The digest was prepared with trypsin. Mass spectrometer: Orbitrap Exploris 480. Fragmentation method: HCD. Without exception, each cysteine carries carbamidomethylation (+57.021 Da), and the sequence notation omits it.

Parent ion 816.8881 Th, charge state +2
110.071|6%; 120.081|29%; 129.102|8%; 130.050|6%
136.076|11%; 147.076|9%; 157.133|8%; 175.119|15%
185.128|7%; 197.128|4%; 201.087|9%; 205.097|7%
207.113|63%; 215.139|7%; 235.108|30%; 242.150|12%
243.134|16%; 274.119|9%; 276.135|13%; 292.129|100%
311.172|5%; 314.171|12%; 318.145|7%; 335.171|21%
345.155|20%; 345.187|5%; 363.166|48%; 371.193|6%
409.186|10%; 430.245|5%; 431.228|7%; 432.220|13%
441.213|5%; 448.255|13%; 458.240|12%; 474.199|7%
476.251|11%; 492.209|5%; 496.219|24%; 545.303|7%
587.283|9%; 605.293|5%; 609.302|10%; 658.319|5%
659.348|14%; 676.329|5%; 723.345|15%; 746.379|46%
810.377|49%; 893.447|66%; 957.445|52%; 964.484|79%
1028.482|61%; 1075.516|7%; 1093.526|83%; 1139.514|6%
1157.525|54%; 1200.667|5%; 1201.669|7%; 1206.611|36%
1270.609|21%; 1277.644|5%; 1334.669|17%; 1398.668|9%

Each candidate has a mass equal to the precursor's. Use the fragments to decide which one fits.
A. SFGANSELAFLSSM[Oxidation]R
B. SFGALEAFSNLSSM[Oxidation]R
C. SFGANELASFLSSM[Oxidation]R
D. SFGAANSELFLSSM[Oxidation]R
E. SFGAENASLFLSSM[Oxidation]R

SFGALEAFSNLSSM[Oxidation]R, option B.

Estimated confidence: 99%
What each peak is: b3 = 292.13, y10-CH4SO = 1093.53, y9-CH4SO = 964.48, y8-CH4SO = 893.45, a2 = 207.11, y9 = 1028.48, y10 = 1157.53, y8 = 957.45, y7 = 810.38, b4 = 363.17, y7-CH4SO = 746.38, y11-CH4SO = 1206.61, b2 = 235.11, immonium F = 120.08, y4 = 496.22, y11 = 1270.61, a4 = 335.17, b4-H2O = 345.16, y13-CH4SO = 1334.67, int(LE) = 243.13, y6 = 723.35, y1 = 175.12, y6-CH4SO = 659.35, a5 = 448.26, y4-CH4SO = 432.22, int(FGA) = 276.14, b5-H2O = 458.24, int(ALE) = 314.17, int(GAL) = 242.15, b5 = 476.25, y3 = 409.19, y5 = 609.30, b6-H2O = 587.28, b3-H2O = 274.12, int(EA) = 201.09, y13 = 1398.67, int(AL-CO) = 157.13, int(AL) = 185.13, int(FG) = 205.10, int(LE-CO) = 215.14, y5-CH4SO = 545.30, int(GALE) = 371.19, y10-H2O = 1139.51, b7-H2O = 658.32, b6 = 605.29, y3-CH4SO = 345.19, y12-CH4SO = 1277.64, b7 = 676.33